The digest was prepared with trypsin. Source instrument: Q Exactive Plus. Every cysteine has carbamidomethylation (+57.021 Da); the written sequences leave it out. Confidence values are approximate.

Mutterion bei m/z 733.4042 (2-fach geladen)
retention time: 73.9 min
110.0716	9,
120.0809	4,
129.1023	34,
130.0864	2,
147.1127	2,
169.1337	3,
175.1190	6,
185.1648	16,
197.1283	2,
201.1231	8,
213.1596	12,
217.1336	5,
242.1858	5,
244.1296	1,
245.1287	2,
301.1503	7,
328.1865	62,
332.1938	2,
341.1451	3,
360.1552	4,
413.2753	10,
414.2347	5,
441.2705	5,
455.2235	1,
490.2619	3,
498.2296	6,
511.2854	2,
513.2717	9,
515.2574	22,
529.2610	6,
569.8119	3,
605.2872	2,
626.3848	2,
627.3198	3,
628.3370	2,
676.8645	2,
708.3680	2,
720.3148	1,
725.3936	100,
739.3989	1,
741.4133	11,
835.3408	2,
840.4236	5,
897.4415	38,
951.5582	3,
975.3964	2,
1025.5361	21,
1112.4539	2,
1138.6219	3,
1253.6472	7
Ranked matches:
1) LVDIKGDPIPNER (99%)
Modifications: none
Formula: C64H108N18O21
Explained intensity: 78%
Backbone bonds with an ion: 10 of 12
Measured neutral mass: 1464.794 Da
Identified fragments:
  175.1190 y1
  185.1648 a2
  213.1596 b2
  242.1858 internal-IK
  301.1503 internal-KGD
  328.1865 b3
  341.1451 internal-PNE
  413.2753 a4
  414.2347 internal-DIKG
  441.2705 b4
  498.2296 y4-17
  513.2717 y9(2+)
  515.2574 y4
  569.8119 y10(2+)
  626.3848 b6
  628.3370 y5
  676.8645 y12(2+)
  708.3680 y6-17
  725.3936 y6
  741.4133 b7
  840.4236 y7
  897.4415 y8
  951.5582 b9
  1025.5361 y9
  1138.6219 y10
  1253.6472 y11